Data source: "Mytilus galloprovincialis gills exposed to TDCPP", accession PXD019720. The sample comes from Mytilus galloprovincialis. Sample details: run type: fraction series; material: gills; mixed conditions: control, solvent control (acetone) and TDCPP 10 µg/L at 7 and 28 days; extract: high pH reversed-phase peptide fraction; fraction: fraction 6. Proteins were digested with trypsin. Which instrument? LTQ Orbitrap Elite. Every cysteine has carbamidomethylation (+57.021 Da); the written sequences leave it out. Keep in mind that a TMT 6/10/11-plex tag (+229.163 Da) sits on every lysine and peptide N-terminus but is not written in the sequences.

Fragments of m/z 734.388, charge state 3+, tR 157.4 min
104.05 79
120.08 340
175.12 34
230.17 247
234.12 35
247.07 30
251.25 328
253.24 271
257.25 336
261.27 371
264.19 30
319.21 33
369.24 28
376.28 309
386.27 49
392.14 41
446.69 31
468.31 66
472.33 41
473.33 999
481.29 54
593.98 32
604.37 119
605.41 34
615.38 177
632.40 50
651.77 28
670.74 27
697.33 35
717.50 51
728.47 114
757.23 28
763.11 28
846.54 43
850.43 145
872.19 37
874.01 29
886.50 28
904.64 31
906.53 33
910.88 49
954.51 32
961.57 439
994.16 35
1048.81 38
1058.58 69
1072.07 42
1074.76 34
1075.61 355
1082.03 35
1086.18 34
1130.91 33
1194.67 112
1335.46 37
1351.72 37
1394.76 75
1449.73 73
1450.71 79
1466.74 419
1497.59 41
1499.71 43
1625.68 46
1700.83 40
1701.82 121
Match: RVFITDNFEDMMPK
Confidence: firm, 99%
Not ruled out: none found
Calculated monoisotopic mass: 2200.1426 Da
Intensity explained: 60%
Bonds covered: 10 of 13
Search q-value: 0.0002
Measured neutral mass: 2200.142 Da
What each peak is:
104.05 79 imm M
120.08 340 imm F
175.12 34 ?
230.17 247 whole tag
234.12 35 ?
247.07 30 DM internal
251.25 328 ?
253.24 271 ?
257.25 336 ?
261.27 371 ?
264.19 30 ?
319.21 33 ?
369.24 28 ?
376.28 309 y1
386.27 49 b1
392.14 41 FED internal
446.69 31 ?
468.31 66 b2-NH3
472.33 41 ?
473.33 999 y2
481.29 54 b6^2
593.98 32 ?
604.37 119 y3
605.41 34 ?
615.38 177 b3-NH3
632.40 50 b3
651.77 28 ?
670.74 27 ?
697.33 35 ?
717.50 51 ?
728.47 114 b4-NH3
757.23 28 ?
763.11 28 ?
846.54 43 b5
850.43 145 y5
872.19 37 ?
874.01 29 ?
886.50 28 ?
904.64 31 ?
906.53 33 ?
910.88 49 ?
954.51 32 ?
961.57 439 b6
994.16 35 ?
1048.81 38 ?
1058.58 69 b7-NH3
1072.07 42 ?
1074.76 34 ?
1075.61 355 b7
1082.03 35 ?
1086.18 34 ?
1130.91 33 ?
1194.67 112 ?
1335.46 37 ?
1351.72 37 b9
1394.76 75 ?
1449.73 73 b10-NH3
1450.71 79 ?
1466.74 419 b10
1497.59 41 ?
1499.71 43 ?
1625.68 46 ?
1700.83 40 ?
1701.82 121 ?